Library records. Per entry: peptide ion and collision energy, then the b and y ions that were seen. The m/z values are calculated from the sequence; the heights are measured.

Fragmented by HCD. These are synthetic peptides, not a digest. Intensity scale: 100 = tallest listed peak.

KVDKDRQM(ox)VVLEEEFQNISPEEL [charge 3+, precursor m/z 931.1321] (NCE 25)
-----
132.102,4 <y_1>
261.145,7 <y_2>
343.198,4 <b_3>
390.187,4 <y_3>
487.240,100 <y_4>
558.795,4 <b_9++>
574.272,44 <y_5>
608.329,7 <b_10++>
664.871,7 <b_11++>
729.393,7 <b_12++>
793.914,4 <b_13++>
801.399,4 <y_7>
858.435,13 <b_14++>
931.969,24 <b_15++>
995.999,20 <b_16++>
1053.020,20 <b_17++>
1109.562,71 <b_18++>
1153.078,96 <b_19++>
1266.126,9 <b_21++>
1330.647,2 <b_22++>
-----

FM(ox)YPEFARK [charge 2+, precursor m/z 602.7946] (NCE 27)
-----
147.113,2 <y_1>
295.111,66 <b_2>
303.214,2 <y_2>
374.211,7 <y_6++>
374.251,2 <y_3>
455.743,20 <y_7++>
458.174,21 <b_3>
521.319,6 <y_4>
529.260,14 <y_8++>
650.362,5 <y_5>
747.415,100 <y_6>
910.478,82 <y_7>
1057.514,2 <y_8>
1058.476,2 <b_8>
-----

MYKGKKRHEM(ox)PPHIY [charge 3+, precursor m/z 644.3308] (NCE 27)
-----
295.165,17 <y_2>
754.893,25 <y_12++>
818.914,100 <b_13++>
-----

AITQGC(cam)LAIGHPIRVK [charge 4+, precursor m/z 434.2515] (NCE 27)
-----
147.113,9 <y_1>
185.128,17 <b_2>
246.181,1 <y_2>
286.176,3 <b_3>
306.713,5 <y_5++>
307.199,2 <y_8+++>
330.878,2 <y_9+++>
375.243,12 <y_6++>
402.282,3 <y_3>
403.753,27 <y_7++>
414.235,4 <b_4>
421.917,3 <y_11+++>
440.924,1 <y_12+++>
460.295,54 <y_8++>
471.256,6 <b_5>
483.610,2 <y_13+++>
495.814,100 <y_9++>
515.366,2 <y_4>
517.293,7 <y_14+++>
552.356,46 <y_10++>
612.419,72 <y_5>
631.287,14 <b_6>
632.371,7 <y_11++>
660.882,57 <y_12++>
724.911,3 <y_13++>
744.371,3 <b_7>
749.478,4 <y_6>
806.500,15 <y_7>
919.584,3 <y_8>
990.621,3 <y_9>
-----

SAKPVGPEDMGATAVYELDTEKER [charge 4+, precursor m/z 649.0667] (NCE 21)
-----
159.076,6 <b_2>
175.119,1 <y_1>
242.150,1 <b_5++>
287.171,2 <b_3>
319.187,2 <b_7++>
383.708,10 <b_8++>
441.222,22 <b_9++>
483.293,7 <b_5>
485.244,2 <y_12+++>
506.742,5 <b_10++>
508.923,1 <y_13+++>
510.254,1 <y_8++>
535.253,7 <b_11++>
540.314,10 <b_6>
570.771,5 <b_12++>
571.610,5 <y_15+++>
591.786,11 <y_9++>
609.953,2 <y_16+++>
621.295,6 <b_13++>
641.320,21 <y_10++>
656.814,1 <b_14++>
662.347,1 <y_5>
676.838,20 <y_11++>
685.318,7 <y_18+++>
704.325,4 <y_19+++>
727.362,34 <y_12++>
762.881,22 <y_13++>
766.409,7 <b_8>
769.698,7 <y_21+++>
777.374,2 <y_6>
791.391,100 <y_14++>
807.049,2 <b_23+++>
812.397,10 <y_22+++>
852.401,2 <b_17++>
856.912,13 <y_15++>
881.436,23 <b_9>
914.425,20 <y_16++>
978.946,5 <y_17++>
1069.498,1 <b_11>
1182.564,2 <y_9>
-----

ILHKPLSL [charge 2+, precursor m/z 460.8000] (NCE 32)
-----
110.071,35 <Imm-H>
132.102,28 <y_1>
219.134,36 <y_2>
227.175,11 <b_2>
347.716,100 <y_6++>
351.737,5 <b_6++>
364.234,22 <b_3>
395.253,8 <b_7++>
404.258,48 <y_7++>
429.271,41 <y_4>
557.366,37 <y_5>
589.382,6 <b_5>
694.425,44 <y_6>
702.466,6 <b_6>
789.498,5 <b_7>
807.509,11 <y_7>
-----

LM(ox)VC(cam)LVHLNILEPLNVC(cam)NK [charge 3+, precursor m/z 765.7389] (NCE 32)
-----
147.113,5 <y_1>
261.127,49 <b_2>
261.156,7 <y_2>
360.195,11 <b_3>
421.186,27 <y_3>
422.721,30 <y_7++>
520.255,14 <y_4>
548.786,46 <b_9++>
605.328,15 <b_10++>
633.310,7 <b_5>
634.298,26 <y_5>
747.382,10 <y_6>
782.419,9 <y_13++>
844.435,100 <y_7>
869.437,7 <b_7>
968.511,13 <y_16++>
973.477,25 <y_8>
1018.031,24 <b_17++>
1086.561,31 <y_9>
1091.563,5 <y_18++>
1096.564,22 <b_9>
1209.648,17 <b_10>
1313.688,8 <y_11>
1426.772,7 <y_12>
1451.775,6 <b_12>
-----

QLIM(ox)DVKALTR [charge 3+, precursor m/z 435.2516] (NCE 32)
-----
175.119,11 <y_1>
242.150,3 <b_2>
276.167,10 <y_2>
294.695,21 <y_5++>
344.229,32 <y_6++>
389.251,22 <y_3>
401.743,10 <y_7++>
460.288,100 <y_4>
475.260,52 <y_8++>
531.802,29 <y_9++>
588.383,41 <y_5>
687.451,10 <y_6>
802.478,14 <y_7>
949.514,2 <y_8>
-----